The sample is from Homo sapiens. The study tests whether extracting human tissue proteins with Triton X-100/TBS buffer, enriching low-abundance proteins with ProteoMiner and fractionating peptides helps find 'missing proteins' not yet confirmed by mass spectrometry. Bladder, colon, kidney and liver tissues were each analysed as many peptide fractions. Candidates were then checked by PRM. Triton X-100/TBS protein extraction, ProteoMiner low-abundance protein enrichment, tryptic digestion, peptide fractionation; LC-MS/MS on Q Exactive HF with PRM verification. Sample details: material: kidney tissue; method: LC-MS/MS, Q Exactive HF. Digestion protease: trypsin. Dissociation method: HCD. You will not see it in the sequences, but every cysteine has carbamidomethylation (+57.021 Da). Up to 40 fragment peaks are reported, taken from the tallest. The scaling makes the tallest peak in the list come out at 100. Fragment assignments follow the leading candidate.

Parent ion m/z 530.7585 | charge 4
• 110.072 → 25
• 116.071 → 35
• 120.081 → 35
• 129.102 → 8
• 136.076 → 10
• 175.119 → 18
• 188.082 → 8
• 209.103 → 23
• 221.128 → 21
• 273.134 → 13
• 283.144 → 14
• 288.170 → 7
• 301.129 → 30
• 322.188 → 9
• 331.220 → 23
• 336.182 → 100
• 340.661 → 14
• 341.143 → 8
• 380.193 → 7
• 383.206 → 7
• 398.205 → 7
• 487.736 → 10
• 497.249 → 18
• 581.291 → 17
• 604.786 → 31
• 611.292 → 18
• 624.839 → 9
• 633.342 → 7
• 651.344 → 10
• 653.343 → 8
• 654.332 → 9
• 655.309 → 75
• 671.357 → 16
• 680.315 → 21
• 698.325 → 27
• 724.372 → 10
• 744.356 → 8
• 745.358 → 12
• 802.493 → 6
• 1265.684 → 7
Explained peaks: 175.119 (y1), 331.220 (y2), 671.357 (y5), 336.182 (y5++), 487.736 (y8++), 604.786 (y10++), 655.309 (y11++), 301.129 (b2), 497.249 (b4), 611.292 (b5), 698.325 (b6), 653.343 (y5-H2O), 654.332 (y5-NH3), 680.315 (b6-H2O), 340.661 (b6-H2O++), 273.134 (a2), 341.143 (internal DPQ), 398.205 (internal PVNS), 110.072 (imm H), 120.081 (imm F), 136.076 (imm Y)
Interpretation: HYPVNSITFSSTDPQDRR - 0.99
Mods: none
Formula: C91H138N28O31
Monoisotopic mass: 2119.0083 Da
Precursor error: -1.6 ppm
Explained intensity: 70%
Cleavages seen: 10 of 17
Source protein: Tensin-2 (TNS2, Q63HR2)
Position in protein: 1337-1354
Taxon: Homo sapiens